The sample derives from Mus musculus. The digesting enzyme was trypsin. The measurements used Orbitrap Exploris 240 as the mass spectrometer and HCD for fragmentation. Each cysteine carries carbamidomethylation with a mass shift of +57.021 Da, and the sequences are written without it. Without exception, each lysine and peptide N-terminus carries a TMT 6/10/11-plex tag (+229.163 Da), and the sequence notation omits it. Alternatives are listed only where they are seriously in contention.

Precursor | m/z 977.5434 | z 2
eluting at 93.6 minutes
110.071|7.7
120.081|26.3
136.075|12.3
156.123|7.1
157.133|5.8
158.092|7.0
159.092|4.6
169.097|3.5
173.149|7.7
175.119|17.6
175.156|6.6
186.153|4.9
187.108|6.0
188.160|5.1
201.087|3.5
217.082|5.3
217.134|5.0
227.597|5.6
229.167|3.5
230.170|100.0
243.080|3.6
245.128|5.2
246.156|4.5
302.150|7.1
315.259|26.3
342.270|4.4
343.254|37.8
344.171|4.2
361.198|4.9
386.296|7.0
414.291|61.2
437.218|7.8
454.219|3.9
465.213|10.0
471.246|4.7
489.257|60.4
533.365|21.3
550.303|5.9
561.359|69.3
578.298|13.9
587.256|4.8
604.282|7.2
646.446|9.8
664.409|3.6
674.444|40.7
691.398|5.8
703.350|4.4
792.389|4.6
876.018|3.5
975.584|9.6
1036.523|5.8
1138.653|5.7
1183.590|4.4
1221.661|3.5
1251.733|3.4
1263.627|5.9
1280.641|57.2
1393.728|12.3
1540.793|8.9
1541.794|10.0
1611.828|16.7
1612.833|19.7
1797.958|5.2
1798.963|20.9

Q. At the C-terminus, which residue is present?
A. Arginine, R.

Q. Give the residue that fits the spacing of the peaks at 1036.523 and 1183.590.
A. The gap amounts to 147.067; the matching residue is phenylalanine (F) at residue mass 147.068.

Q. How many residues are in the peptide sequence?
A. The peptide is 14 residues long.

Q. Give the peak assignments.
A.
y1 175.119
y2 361.198
y3 489.257
y4 604.282
y5 703.350
y8 1036.523
y9 1183.590
y10 1280.641
y11 1393.728
y12 1540.793
y13 1611.828
b1 343.254
b2 414.291
b3 561.359
b4 674.444
b7 975.584
b8 1138.653
b9 1251.733
y1-NH3 158.092
y2-NH3 344.171
y3-H2O 471.246
y4-NH3 587.256
a1 315.259
a2 386.296
a3 533.365
a4 646.446
internal PF-CO 217.134
internal PF 245.128
internal PFG 302.150
internal PFGY 465.213
internal PFGYL 578.298
F immonium 120.081
Y immonium 136.075
W immonium 159.092
cleaved tag 230.170
y12 isotope 1541.794
y13 isotope 1612.833

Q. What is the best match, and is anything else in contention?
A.
#1 IAFLPFGYLVDQWR (0.99)

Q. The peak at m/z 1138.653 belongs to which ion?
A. m/z 1138.653, ion b8, the first 8 residues (IAFLPFGY), charge 1+.

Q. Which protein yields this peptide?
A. Angiotensin-converting enzyme (Ace, P09470), residues 467 to 480.